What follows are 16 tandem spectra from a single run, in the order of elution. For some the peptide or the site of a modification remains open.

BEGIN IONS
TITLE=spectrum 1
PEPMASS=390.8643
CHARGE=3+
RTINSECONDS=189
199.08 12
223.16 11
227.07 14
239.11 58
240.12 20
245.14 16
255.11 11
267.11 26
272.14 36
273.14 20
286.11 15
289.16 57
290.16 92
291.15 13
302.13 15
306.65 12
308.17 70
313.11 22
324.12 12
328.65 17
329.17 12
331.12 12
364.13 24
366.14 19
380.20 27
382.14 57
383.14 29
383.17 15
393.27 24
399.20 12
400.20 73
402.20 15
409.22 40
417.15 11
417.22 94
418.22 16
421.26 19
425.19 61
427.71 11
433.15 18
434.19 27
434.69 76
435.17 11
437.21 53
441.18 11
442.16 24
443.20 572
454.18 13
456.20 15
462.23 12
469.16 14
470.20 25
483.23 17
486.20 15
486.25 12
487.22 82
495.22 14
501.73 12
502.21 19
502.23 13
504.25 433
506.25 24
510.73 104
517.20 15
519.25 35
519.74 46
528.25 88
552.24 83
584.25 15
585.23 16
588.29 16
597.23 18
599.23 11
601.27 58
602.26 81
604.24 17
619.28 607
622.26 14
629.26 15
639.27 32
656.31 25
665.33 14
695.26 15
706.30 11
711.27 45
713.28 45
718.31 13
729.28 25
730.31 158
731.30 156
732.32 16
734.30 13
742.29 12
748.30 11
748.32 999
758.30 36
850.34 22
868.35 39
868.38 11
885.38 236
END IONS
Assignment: unassigned
Several fragments fit a peptide of similar m/z: LGIHEDSQNR/3 at m/z 390.20, with 289.16: y2 | 417.22: y3 | 504.25: y4 | 619.28: y5 | 665.33: b6 | 748.32: y6 | 885.38: y7

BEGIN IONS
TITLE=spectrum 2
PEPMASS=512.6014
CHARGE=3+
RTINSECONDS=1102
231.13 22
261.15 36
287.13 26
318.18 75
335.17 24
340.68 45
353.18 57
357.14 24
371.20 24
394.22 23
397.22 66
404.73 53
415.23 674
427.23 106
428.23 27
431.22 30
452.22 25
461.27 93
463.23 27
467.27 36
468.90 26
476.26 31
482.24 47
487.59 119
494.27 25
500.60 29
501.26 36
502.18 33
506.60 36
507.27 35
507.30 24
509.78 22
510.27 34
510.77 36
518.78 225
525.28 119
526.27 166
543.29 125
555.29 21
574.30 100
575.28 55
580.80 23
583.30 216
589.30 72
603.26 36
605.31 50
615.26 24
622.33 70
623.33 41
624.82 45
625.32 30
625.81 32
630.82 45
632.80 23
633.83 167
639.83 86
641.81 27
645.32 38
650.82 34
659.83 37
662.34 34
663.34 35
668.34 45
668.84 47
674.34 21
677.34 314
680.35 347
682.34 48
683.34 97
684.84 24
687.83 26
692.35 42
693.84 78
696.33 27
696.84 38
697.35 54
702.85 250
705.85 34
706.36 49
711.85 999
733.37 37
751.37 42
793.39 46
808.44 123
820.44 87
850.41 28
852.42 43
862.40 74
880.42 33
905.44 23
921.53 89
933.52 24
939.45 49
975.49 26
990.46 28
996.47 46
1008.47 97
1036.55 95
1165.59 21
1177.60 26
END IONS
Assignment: EQIEDLAKYVAEK
How sure: leaning
Competing matches: EQIEDLKAYVAEK (doubtful)
Two adjacent residues could be the other way round.
Assigned peaks for the first candidate: 808.44: y7 | 404.73: y7++ | 921.53: y8 | 461.27: y8++ | 1036.55: y9 | 518.78: y9++ | 1165.59: y10 | 583.30: y10++ | 615.26: b5 | 630.82: b11++ | 509.78: y9-H2O++ | 510.27: y9-NH3++ | 574.30: y10-H2O++ | 353.18: b3-H2O | 506.60: parent-H2O+++ | 510.77: y9-NH3++ isotope

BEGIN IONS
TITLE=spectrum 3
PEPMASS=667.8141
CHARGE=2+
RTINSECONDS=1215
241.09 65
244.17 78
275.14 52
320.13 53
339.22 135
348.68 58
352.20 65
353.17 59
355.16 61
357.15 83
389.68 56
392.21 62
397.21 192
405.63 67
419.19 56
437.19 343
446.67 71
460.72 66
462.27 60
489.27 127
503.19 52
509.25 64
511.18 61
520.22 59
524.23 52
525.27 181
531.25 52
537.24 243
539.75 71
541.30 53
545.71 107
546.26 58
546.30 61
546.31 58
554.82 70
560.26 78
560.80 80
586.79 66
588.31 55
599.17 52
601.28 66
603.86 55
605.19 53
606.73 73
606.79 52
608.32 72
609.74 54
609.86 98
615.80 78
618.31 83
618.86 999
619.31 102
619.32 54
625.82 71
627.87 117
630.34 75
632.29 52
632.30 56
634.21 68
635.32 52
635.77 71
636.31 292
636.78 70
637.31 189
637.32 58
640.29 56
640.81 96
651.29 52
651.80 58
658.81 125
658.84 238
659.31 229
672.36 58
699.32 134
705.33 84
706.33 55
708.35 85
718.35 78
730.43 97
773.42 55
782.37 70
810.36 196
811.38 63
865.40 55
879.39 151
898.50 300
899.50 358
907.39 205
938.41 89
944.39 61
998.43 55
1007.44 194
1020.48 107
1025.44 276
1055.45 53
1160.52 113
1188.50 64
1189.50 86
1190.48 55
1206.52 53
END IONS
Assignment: not identified

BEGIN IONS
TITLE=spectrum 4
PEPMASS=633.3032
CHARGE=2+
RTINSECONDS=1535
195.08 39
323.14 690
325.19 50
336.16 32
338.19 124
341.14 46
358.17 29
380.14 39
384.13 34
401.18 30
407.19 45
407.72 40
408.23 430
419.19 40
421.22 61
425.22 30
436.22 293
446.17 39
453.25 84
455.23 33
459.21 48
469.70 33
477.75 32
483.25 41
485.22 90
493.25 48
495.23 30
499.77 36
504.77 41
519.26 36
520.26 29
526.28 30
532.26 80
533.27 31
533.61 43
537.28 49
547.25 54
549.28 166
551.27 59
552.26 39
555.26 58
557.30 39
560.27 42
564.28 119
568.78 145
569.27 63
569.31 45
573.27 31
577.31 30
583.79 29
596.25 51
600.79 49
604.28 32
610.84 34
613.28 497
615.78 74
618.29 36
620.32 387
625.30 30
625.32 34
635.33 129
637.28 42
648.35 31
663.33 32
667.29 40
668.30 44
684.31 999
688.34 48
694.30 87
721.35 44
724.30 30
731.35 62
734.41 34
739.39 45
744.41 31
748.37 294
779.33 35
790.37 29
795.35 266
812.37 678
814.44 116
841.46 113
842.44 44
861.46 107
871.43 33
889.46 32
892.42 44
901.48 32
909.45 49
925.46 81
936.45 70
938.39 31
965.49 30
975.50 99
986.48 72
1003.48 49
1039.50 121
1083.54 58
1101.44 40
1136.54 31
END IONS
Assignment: no confident match

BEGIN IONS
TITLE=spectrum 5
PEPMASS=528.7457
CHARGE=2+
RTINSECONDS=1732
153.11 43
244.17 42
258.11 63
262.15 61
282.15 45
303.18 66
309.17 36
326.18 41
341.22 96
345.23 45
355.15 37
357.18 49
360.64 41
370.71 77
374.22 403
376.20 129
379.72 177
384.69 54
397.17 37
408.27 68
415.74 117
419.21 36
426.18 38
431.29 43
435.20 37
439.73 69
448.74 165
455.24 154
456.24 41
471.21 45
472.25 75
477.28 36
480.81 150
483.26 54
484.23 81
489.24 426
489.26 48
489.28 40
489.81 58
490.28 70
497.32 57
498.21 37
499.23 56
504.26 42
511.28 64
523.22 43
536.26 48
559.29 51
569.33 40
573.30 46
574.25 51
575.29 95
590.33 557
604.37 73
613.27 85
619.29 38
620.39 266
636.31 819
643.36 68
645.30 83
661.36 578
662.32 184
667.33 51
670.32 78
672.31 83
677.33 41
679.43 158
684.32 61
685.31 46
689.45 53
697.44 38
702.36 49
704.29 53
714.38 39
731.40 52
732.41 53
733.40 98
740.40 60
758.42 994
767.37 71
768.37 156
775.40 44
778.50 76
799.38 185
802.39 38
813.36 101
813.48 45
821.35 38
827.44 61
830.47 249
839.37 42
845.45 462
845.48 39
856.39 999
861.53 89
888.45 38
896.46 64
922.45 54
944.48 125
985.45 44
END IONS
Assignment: not identified

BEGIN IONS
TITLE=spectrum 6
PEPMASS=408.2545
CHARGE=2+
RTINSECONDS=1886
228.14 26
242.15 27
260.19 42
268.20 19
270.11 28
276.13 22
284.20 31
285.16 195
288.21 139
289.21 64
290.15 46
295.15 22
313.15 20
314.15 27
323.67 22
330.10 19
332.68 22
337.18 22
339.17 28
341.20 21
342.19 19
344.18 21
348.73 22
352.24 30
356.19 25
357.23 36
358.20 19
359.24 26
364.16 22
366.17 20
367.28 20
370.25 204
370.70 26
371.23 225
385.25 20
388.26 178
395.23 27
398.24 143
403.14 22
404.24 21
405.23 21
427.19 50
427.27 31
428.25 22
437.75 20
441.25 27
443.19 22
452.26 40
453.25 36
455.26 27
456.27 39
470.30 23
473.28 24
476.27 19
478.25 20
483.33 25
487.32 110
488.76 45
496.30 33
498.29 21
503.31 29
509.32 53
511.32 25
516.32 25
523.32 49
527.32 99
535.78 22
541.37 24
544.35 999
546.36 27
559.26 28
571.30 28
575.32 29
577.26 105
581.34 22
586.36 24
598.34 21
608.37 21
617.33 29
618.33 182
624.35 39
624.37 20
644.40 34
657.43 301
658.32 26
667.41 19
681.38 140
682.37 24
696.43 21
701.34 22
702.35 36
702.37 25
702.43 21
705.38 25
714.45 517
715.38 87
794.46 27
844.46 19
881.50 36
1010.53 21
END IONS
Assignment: TGIGVQLK
How sure: fairly confident
Calculated monoisotopic mass: 814.4913 Da
Assigned peaks: 260.19: y2 | 388.26: y3 | 487.32: y4 | 544.35: y5 | 657.43: y6 | 714.45: y7 | 428.25: b5 | 370.25: y3-H2O | 371.23: y3-NH3 | 470.30: y4-NH3 | 527.32: y5-NH3 | 228.14: int VQ | 285.16: int GVQ | 398.24: int IGVQ

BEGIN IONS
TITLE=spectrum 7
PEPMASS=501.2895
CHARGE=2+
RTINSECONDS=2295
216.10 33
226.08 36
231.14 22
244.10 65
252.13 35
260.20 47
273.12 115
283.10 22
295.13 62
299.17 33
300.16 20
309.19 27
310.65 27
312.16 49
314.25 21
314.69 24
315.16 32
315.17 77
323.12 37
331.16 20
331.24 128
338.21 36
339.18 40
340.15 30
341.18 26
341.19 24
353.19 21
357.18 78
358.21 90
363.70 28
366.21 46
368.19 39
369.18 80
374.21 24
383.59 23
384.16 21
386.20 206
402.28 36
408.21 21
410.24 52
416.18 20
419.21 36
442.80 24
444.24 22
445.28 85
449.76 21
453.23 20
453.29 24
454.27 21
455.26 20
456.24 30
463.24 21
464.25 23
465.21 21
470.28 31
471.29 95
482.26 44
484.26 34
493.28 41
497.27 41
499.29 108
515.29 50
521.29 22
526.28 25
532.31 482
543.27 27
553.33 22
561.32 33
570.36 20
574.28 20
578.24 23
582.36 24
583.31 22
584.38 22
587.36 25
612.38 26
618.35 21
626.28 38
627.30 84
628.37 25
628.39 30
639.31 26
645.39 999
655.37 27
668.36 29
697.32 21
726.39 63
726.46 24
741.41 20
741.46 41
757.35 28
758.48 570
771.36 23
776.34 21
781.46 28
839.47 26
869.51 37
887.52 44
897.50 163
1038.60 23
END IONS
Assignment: unassigned

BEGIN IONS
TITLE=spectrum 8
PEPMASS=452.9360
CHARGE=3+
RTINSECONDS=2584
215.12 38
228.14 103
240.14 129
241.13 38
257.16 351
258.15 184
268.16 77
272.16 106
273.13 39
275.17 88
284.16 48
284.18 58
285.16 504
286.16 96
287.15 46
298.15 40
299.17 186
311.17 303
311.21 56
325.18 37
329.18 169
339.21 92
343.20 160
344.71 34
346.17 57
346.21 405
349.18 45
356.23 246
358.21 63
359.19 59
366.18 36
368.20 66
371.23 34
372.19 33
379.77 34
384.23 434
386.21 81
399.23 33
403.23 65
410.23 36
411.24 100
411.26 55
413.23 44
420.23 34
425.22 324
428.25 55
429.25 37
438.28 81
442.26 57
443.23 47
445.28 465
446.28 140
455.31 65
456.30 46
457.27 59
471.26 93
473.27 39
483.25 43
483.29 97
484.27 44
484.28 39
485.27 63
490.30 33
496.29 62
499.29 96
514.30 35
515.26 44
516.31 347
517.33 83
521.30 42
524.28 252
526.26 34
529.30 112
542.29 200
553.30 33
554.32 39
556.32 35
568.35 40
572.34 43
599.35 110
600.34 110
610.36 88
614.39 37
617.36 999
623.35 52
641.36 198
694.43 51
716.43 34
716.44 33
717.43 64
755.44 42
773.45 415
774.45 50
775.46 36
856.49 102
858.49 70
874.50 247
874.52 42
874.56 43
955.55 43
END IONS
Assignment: unassigned

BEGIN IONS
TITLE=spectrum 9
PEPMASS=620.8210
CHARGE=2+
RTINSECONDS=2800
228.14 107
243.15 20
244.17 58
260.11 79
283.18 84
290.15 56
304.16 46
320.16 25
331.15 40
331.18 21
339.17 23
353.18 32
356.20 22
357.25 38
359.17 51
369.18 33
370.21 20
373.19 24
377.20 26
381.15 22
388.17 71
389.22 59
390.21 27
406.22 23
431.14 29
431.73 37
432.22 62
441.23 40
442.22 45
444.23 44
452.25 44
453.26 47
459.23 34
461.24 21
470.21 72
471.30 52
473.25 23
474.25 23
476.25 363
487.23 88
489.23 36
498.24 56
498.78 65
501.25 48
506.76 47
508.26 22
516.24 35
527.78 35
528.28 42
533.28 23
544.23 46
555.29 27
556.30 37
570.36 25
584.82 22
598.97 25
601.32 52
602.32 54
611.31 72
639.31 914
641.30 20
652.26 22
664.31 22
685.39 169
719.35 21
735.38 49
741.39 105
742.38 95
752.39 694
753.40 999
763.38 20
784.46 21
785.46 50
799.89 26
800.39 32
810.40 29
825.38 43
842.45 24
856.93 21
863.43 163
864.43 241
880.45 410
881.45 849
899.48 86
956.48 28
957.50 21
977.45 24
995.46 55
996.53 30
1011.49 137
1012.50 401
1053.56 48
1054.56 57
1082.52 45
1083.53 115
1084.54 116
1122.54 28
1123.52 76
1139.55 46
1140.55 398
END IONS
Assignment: unassigned
Several fragments fit a peptide of similar m/z: GEGPDVDVNLPK/2 at m/z 620.32, with 244.17: y2 | 357.25: y3 | 471.30: y4 | 570.36: y5 | 685.39: y6 | 784.46: y7 | 899.48: y8 | 996.53: y9 | 1053.56: y10

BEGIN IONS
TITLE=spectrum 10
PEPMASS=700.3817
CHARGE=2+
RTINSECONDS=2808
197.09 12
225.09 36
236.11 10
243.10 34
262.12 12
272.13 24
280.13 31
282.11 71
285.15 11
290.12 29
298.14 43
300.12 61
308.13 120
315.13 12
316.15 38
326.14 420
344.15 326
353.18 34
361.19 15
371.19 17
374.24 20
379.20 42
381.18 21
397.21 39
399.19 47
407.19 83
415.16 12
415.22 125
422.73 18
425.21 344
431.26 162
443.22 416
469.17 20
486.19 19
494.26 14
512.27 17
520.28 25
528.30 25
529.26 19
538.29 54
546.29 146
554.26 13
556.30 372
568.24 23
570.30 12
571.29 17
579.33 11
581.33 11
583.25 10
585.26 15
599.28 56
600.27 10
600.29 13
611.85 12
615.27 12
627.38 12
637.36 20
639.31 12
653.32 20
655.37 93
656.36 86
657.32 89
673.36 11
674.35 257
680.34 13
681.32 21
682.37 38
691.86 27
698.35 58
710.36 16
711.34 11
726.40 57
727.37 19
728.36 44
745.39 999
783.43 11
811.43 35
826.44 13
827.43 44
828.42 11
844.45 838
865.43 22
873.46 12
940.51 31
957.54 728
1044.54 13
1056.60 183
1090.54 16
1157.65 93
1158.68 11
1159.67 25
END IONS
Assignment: C[Propionamide]MRLVAVIC[Propionamide]HL
How sure: leaning
Assigned peaks: 443.22: y3 | 556.30: y4 | 655.37: y5 | 726.40: y6 | 674.35: b5 | 745.39: b6 | 844.45: b7 | 422.73: b7++ | 957.54: b8 | 657.32: b5-NH3 | 727.37: b6-H2O | 728.36: b6-NH3 | 826.44: b7-H2O | 827.43: b7-NH3 | 940.51: b8-NH3 | 691.86: parent-NH3++

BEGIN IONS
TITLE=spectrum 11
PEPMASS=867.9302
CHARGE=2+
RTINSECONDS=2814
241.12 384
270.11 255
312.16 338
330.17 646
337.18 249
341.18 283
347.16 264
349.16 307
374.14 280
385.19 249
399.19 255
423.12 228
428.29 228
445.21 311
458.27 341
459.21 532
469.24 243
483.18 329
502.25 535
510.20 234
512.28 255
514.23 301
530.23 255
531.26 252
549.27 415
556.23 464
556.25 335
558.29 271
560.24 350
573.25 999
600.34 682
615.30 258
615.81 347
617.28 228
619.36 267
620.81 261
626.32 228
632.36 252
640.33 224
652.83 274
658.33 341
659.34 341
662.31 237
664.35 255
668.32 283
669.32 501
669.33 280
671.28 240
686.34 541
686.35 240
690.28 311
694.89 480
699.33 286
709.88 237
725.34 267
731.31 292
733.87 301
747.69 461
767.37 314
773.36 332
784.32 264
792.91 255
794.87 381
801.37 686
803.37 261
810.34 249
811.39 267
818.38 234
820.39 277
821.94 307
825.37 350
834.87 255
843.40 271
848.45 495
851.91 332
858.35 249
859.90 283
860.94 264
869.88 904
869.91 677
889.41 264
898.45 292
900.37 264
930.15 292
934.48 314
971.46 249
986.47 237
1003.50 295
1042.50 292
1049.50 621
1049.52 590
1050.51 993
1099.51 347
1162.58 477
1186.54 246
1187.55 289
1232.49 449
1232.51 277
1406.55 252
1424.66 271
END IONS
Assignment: unassigned

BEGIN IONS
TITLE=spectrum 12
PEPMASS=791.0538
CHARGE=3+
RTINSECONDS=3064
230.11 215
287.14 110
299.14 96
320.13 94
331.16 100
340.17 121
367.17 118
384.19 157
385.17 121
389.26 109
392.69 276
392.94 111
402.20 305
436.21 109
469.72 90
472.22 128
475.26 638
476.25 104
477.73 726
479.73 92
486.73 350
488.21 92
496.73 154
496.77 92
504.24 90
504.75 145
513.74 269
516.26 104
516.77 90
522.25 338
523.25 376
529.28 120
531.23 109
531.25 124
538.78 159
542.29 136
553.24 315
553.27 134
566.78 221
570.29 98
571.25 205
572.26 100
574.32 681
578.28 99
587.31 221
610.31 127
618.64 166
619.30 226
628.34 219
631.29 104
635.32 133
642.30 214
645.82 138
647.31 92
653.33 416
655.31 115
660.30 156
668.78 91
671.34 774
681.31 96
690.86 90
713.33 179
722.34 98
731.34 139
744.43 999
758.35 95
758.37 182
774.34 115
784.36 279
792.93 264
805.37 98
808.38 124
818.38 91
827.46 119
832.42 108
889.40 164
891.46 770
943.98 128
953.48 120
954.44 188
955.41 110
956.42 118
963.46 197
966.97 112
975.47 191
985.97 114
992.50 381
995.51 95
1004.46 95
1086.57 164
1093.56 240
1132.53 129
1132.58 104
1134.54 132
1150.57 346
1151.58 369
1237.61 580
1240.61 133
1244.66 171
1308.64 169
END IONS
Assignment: no confident match
Several fragments fit a peptide of similar m/z: QTTAPATMSTAASGTTM[Oxidation]GLVEQAK/3 at m/z 790.39, with 230.11: b2 | 331.16: b3 | 402.20: b4 | 570.29: b6 | 574.32: y5 | 671.34: b7 | 744.43: y7 | 889.40: b9 | 891.46: y8 | 992.50: y9 | 1132.53: b12 | 1150.57: y11 | 1237.61: y12 | 1308.64: y13

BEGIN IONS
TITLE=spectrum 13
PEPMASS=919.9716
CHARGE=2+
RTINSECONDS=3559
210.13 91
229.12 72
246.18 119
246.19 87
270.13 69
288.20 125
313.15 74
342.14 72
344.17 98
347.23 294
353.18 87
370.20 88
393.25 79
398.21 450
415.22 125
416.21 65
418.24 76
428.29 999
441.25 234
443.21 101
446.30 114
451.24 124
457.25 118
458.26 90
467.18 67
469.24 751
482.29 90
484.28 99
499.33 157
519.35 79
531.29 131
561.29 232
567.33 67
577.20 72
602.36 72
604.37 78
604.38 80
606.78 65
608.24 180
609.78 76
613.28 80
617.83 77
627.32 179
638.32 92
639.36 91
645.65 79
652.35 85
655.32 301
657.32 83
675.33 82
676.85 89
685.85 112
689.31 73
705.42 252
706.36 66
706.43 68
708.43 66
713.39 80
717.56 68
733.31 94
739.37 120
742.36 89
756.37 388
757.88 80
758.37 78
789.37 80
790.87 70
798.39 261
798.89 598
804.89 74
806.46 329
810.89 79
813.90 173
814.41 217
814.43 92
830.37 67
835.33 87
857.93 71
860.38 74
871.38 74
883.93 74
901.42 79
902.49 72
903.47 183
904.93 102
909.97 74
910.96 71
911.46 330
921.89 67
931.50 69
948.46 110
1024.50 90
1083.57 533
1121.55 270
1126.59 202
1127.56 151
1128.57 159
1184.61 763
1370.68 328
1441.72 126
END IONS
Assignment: unassigned

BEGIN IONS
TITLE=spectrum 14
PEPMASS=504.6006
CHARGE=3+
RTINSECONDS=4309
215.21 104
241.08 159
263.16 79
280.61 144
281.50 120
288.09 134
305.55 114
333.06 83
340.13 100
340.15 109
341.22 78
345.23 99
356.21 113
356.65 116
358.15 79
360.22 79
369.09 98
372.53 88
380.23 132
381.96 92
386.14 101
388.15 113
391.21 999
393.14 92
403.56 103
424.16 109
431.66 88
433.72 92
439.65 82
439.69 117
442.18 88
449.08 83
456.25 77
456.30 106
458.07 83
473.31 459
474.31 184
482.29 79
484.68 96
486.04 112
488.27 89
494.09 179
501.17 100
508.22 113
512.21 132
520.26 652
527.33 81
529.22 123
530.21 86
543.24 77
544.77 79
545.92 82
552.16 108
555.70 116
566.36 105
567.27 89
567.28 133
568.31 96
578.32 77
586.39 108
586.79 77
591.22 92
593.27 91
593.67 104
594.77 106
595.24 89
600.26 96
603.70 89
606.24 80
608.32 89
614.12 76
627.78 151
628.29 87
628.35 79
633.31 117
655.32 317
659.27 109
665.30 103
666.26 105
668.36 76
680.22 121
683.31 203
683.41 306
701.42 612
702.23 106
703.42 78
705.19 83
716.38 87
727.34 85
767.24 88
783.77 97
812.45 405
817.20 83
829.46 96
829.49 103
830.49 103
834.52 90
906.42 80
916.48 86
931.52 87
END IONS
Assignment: unassigned

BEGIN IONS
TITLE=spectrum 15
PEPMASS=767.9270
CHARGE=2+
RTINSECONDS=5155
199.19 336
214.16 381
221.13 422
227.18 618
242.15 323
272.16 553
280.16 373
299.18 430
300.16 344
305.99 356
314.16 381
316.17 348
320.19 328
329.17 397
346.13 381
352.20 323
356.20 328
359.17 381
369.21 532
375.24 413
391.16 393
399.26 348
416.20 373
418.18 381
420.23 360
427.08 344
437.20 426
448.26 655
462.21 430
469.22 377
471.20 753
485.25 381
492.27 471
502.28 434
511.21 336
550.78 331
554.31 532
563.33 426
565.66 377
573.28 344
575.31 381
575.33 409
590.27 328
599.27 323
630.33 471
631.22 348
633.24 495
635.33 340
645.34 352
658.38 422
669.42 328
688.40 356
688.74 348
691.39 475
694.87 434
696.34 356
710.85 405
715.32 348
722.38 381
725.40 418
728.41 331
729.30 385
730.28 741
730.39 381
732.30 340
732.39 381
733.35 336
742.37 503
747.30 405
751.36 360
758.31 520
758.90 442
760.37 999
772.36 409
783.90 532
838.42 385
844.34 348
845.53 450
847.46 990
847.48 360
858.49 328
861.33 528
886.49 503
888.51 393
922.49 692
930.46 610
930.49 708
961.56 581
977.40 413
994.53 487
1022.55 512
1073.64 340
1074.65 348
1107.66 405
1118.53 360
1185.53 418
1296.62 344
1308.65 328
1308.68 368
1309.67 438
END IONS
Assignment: not identified

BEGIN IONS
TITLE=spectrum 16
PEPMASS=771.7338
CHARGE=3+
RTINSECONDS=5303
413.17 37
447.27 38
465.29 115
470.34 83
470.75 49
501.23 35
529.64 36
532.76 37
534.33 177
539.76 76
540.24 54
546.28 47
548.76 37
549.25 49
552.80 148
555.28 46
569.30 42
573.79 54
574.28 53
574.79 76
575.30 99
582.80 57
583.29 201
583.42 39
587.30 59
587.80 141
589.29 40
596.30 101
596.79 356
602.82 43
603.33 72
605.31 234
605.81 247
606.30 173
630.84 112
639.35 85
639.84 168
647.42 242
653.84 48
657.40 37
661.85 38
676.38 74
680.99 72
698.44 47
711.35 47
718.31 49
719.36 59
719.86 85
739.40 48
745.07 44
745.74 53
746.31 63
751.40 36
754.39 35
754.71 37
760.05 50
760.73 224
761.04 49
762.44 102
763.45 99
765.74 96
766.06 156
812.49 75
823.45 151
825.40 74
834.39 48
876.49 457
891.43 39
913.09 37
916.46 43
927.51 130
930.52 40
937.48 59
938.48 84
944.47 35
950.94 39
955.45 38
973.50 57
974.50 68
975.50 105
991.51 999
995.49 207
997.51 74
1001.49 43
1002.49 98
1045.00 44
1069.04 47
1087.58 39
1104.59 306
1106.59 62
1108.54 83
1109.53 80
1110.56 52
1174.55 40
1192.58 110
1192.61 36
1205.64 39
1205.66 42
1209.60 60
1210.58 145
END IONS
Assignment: unassigned

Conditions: Material from Homo sapiens was analysed. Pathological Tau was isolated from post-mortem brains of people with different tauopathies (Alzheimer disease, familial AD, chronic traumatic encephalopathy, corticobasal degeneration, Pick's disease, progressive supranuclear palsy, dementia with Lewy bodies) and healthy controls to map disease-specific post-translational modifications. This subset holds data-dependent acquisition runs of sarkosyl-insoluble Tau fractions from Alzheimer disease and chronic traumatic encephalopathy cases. Digestion was done with trypsin. Tandem mass spectra were obtained on timsTOF Pro.